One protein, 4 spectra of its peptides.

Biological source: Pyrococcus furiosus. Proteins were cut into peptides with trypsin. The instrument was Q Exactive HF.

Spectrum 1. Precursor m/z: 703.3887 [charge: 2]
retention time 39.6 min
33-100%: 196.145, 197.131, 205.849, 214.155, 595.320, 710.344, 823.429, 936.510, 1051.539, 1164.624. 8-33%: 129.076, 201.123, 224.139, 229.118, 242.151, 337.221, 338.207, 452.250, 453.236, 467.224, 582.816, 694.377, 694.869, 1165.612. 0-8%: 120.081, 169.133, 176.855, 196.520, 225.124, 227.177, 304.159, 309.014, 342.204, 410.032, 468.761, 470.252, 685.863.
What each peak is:
201.123  int(LD-CO)
214.155  a(2)
224.139  b(2)-H2O
225.124  b(2)-NH3
227.177  int(IL)
229.118  int(LD)
242.151  b(2)
304.159  y(2)
337.221  b(3)-H2O
338.207  b(3)-NH3
342.204  int(ILD)
452.250  b(4)-H2O
453.236  b(4)-NH3
467.224  y(3)
468.761  y(7)²⁺
582.816  y(9)²⁺
595.320  y(4)
694.377  p-H2O²⁺
694.869  p-NH3²⁺
710.344  y(5)
823.429  y(6)
936.510  y(7)
1051.539  y(8)
1164.624  y(9)
Matches:
#1 QILDILDKYRE, probability 0.99

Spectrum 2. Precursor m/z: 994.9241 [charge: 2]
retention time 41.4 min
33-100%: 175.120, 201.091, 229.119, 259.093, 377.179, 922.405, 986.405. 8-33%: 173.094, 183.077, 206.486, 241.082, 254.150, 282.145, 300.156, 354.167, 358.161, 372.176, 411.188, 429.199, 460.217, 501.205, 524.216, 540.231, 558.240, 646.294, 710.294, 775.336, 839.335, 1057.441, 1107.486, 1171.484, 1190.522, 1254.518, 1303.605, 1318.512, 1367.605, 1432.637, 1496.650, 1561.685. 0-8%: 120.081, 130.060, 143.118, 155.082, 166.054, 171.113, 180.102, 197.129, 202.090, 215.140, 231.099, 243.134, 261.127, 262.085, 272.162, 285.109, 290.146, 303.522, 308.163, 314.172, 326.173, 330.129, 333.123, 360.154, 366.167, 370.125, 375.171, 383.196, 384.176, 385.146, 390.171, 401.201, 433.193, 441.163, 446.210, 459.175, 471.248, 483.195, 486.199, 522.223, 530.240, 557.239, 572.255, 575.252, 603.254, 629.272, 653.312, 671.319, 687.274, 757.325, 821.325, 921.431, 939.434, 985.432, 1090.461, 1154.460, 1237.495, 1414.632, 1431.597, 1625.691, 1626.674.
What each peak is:
120.081  imm. F
143.118  int(AV-CO)
171.113  int(AV)
173.094  a(2)
175.120  y(1)
183.077  b(2)-H2O
215.140  int(EL-CO)
229.119  int(VE)
231.099  int(EE-CO)
241.082  int(EE-H2O)
243.134  int(EL)
259.093  int(EE)
261.127  int(LM[Oxidation])
262.085  int(M[Oxidation]N)
272.162  a(3)
282.145  b(3)-H2O
290.146  y(2)
300.156  b(3)
333.123  int(M[Oxidation]NA)
354.167  int(EEL-H2O)
358.161  int(VEE)
360.154  y(3)-NH3
372.176  int(EEL)
375.171  int(LM[Oxidation]N)
377.179  y(3)
390.171  int(ELM[Oxidation])
401.201  a(4)
411.188  b(4)-H2O
429.199  b(4)
446.210  int(LM[Oxidation]NA)
460.217  y(4)-CH4SO
471.248  int(VEEL)
524.216  y(4)
540.231  b(5)-H2O
558.240  b(5)
646.294  y(5)-CH4SO
653.312  b(6)-H2O
671.319  b(6)
710.294  y(5)
775.336  y(6)-CH4SO
821.325  y(6)-H2O
839.335  y(6)
922.405  y(7)-CH4SO
985.432  b(9)-H2O
986.405  y(7)
1057.441  y(8)
1107.486  y(9)-CH4SO
1154.460  y(9)-NH3
1171.484  y(9)
1254.518  y(10)-CH4SO
1318.512  y(10)
1367.605  y(11)-CH4SO
1431.597  y(11)
1496.650  y(12)-CH4SO
1625.691  y(13)-CH4SO
Matches:
#1 EAVEELM[Oxidation]NAFEWM[Oxidation]SDR, probability 0.99

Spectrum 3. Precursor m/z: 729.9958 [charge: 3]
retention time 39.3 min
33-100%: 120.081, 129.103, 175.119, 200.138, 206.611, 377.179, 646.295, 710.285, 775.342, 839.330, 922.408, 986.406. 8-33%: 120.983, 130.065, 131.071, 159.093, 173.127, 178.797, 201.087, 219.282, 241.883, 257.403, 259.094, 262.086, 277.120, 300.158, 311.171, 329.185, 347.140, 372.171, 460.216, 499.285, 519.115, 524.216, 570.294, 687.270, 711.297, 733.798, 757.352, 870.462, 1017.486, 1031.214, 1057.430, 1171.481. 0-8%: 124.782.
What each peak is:
120.081  imm. F
159.093  imm. W
175.119  y(1)
200.138  b(2)
201.087  int(EA)
259.094  int(EE)
262.086  int(M[Oxidation]N)
277.120  int(FE)
311.171  b(3)-H2O
329.185  b(3)
347.140  y(5)-NH3²⁺
377.179  y(3)
460.216  y(4)-CH4SO
499.285  b(5)
524.216  y(4)
646.295  y(5)-CH4SO
710.285  y(5)
839.330  y(6)
870.462  b(8)
922.408  y(7)-CH4SO
986.406  y(7)
1017.486  b(9)
1057.430  y(8)
1171.481  y(9)
Matches:
#1 AKEAVEELM[Oxidation]NAFEWM[Oxidation]SDR, probability 0.99

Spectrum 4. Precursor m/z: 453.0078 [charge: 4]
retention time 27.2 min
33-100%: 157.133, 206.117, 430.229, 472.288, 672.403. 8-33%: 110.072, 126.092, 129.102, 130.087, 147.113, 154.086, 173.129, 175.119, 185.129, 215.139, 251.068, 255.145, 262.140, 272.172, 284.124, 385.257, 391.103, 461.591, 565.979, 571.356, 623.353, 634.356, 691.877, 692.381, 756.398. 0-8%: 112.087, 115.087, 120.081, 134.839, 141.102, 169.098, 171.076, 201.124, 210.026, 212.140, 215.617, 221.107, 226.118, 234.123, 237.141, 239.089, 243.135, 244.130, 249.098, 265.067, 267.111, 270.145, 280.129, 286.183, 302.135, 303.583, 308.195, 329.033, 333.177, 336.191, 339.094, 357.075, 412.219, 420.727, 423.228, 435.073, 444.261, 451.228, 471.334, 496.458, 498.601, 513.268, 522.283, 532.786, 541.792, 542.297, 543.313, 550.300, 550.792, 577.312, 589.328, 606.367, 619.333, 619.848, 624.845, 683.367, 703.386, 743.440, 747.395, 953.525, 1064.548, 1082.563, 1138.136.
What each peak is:
110.072  imm. H
112.087  imm. R-NH3
120.081  imm. F
129.102  y(1)-H2O
130.087  y(1)-NH3
147.113  y(1)
157.133  a(2)
185.129  b(2)
215.617  y(4)²⁺
244.130  y(2)-H2O
262.140  y(2)
284.124  int(PAD)
333.177  y(3)
412.219  y(4)-H2O
430.229  y(4)
451.228  int(ALEH)
461.591  y(12)³⁺
542.297  y(14)³⁺
543.313  y(5)
565.979  y(15)³⁺
623.353  y(11)²⁺
624.845  b(11)-H2O²⁺
683.367  y(12)-NH3²⁺
691.877  y(12)²⁺
692.381  y(12)²⁺ iso1
747.395  y(13)-H2O²⁺
756.398  y(13)²⁺
Matches:
#1 LALEHAERFAKLPADK, probability 0.99

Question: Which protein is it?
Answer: DNA-directed RNA polymerase subunit Rpo4 (rpo4, Q8U216).

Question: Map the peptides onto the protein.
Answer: LALEHAERFAKLPADK (43-58), AKEAVEELMNAFEWMSDR (59-76), EAVEELMNAFEWMSDR (61-76), QILDILDKYRE (110-120).

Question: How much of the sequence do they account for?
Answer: Coverage by residue: 45 of 120 (38%).